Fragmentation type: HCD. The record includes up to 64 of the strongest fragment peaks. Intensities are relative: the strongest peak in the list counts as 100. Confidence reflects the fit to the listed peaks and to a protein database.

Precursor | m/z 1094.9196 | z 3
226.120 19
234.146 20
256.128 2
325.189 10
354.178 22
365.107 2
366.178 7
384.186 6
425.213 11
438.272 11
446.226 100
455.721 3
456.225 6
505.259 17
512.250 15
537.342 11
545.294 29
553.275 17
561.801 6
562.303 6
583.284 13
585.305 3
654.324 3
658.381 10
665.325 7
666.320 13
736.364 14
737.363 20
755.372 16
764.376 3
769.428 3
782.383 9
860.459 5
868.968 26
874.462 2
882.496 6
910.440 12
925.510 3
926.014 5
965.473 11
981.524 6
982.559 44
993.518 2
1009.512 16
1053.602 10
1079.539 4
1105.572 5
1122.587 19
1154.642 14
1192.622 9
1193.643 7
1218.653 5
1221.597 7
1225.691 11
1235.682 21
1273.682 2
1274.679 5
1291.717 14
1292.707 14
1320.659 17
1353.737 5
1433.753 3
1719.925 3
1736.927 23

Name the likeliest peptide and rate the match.
(-17.03)-QTVPQQAQTQQVLIPASQQATAPQVIVPDSK (0.99)

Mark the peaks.
* 446.23 = y4
* 982.56 = y9
* 545.29 = y5
* 868.97 = y17++
* 1736.93 = y17
* 354.18 = internal-PQQ
* 234.15 = y2
* 226.12 = internal-PQ
* 553.28 = internal-PQQAQ
* 1320.66 = b12
* 512.25 = internal-PASQQ
* 736.36 = b7
* 1154.64 = y11
* 583.28 = internal-PASQQA
* 438.27 = internal-PQVI
* 537.34 = internal-PQVIV
* 425.21 = internal-PQQA
* 965.47 = b9
* 1225.69 = y12
* 325.19 = internal-VPQ
* 1053.60 = y10
* 658.38 = y6
* 665.33 = b6
* 1221.60 = b11
* 456.23 = internal-QQAQ
* 1353.74 = y13
* 860.46 = y17-NH3++
* 926.01 = y18++ isotope
* 654.32 = internal-PQQAQT
* 925.51 = y18++
* 1433.75 = b13
* 256.13 = internal-PAS

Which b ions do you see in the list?
b6, b7, b9, b11, b12 and b13.

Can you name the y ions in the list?
y2, y4, y5, y6, y9, y10, y11, y12, y13, y17 and y18.

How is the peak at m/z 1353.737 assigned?
m/z 1353.737 is due to y13, that is, the last 13 residues (QATAPQVIVPDSK), charge 1+.